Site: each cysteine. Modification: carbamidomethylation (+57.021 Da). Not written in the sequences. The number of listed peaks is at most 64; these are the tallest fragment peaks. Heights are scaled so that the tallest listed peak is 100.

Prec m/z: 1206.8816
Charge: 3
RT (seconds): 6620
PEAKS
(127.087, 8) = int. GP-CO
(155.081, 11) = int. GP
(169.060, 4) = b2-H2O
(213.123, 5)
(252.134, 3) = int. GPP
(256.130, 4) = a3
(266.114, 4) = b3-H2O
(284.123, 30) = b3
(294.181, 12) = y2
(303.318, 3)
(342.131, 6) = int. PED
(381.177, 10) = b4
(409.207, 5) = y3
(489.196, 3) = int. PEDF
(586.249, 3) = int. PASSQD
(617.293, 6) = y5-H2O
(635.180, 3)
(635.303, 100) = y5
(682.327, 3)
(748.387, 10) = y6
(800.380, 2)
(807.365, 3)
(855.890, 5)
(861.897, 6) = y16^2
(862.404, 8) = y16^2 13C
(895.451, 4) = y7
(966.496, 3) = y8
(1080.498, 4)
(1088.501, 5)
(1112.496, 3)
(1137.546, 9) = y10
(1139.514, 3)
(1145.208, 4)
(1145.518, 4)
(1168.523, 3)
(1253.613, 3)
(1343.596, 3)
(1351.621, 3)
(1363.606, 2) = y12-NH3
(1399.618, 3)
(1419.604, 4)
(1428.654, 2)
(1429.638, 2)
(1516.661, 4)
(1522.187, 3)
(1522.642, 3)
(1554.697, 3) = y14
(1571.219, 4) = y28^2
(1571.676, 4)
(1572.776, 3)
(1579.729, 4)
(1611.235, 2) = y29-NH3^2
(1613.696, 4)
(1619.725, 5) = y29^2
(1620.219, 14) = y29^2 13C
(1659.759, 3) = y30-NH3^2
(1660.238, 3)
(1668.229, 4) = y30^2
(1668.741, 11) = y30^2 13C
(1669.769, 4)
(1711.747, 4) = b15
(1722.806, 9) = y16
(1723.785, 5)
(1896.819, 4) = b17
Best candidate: (+42.01)-SGPPPPYEEQSSHLYGQPASSQDGNAFIPEDFK
Match confidence: strong, 90%
Chemical formula: C161H228N40O56
Monoisotopic mass: 3617.6223 Da
Precursor error: +0.2 ppm
Share of listed intensity explained: 74%
Backbone bonds with an ion: 13 of 32
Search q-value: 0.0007
Neutral mass: 3617.623 Da
Order not fixed by the main ion series: S1-P3, P6-Y15, G16-Q17, P18-A19, S20-D23, G24-N25, P29-E30, F32-K33

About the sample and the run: The digestion used trypsin. Fragmentation | HCD.